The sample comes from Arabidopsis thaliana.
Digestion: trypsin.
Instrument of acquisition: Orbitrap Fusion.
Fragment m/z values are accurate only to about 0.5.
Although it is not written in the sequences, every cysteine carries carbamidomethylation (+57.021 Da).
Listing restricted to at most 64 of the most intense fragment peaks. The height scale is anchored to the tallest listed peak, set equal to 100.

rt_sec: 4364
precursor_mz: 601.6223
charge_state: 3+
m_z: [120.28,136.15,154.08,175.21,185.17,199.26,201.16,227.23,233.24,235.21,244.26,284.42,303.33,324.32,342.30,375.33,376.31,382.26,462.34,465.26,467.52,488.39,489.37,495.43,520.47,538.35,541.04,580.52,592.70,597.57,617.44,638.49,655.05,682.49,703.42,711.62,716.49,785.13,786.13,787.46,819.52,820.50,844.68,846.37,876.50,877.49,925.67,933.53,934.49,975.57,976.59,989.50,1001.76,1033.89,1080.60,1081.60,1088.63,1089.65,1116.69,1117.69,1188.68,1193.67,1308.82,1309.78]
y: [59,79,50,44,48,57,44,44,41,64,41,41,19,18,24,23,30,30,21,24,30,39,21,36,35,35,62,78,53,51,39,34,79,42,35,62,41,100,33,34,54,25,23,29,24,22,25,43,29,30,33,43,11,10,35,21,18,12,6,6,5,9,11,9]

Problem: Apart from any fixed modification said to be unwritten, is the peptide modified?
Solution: Yes, the following: oxidation on M2.

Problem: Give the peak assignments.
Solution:
175.21 y_1+
538.35 y_4+
819.52 y_7+
933.53 y_8+
467.52 y_8++
1080.60 y_9+
541.04 y_9++
1193.67 y_10+
597.57 y_10++
1308.82 y_11+
655.05 y_11++
711.62 y_12++
785.13 y_13++
235.21 b_2+
382.26 b_3+
495.43 b_4+
120.28 imm F
136.15 imm Y
820.50 y_7+ isotope
934.49 y_8+ isotope
1081.60 y_9+ isotope
1309.78 y_11+ isotope

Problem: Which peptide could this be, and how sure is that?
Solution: SM(+15.99)FLDLFNGSHSYLR, probability 0.99

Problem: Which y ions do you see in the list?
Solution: y1, y4, y7, y8, y9, y10, y11, y12 and y13.

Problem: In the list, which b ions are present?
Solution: b2, b3 and b4.

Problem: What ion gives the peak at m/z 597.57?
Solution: m/z 597.57 is identified as y_10++, representing the last 10 residues (LFNGSHSYLR), charge 2+.